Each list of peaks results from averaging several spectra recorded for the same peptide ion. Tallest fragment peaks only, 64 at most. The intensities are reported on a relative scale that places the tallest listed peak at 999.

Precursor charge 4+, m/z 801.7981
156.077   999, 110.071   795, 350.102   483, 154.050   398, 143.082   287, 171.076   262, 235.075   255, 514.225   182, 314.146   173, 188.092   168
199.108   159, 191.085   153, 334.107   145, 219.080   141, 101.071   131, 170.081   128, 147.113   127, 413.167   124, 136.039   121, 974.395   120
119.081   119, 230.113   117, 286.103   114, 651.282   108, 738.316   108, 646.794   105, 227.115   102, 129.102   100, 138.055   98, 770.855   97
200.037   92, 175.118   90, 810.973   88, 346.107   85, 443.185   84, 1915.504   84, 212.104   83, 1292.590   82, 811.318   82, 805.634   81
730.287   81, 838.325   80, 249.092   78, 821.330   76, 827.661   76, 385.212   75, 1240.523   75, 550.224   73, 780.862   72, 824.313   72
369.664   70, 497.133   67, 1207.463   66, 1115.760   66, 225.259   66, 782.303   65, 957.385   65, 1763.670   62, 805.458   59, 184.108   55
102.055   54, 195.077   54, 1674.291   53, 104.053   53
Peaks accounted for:
  156.077 y1
  110.071 H immonium
  350.102 b3
  171.076 b2-CH4SO
  235.075 b2
  514.225 y5
  314.146 y3
  334.107 int EGM[+15.9949]
  101.071 Q immonium
  413.167 int PEGE
  286.103 b3-CH4SO
  651.282 y6
  738.316 y7
  227.115 y2
  443.185 y4
  550.224 int PEGEH
  369.664 y7 2+
  497.133 b4
  102.055 E immonium
  104.053 M immonium
First choice: SM[+15.9949]DM[+15.9949]TQPEGEHSAHEGMEGM[+15.9949]DMSHAESAH
ID confidence: 20%
Also possible: SM[+15.9949]DM[+15.9949]TQPEGEHSAHEGMEGMDM[+15.9949]SHAESAH (15%); SMDMTQPEGEHSAHEGM[+15.9949]EGM[+15.9949]DM[+15.9949]SHAESAH (15%); SM[+15.9949]DM[+15.9949]TQPEGEHSAHEGM[+15.9949]EGMDMSHAESAH (10%)
Positional isomers that this scan does not fully resolve.

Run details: The sample derives from Escherichia coli. The peptide ions were fragmented by HCD.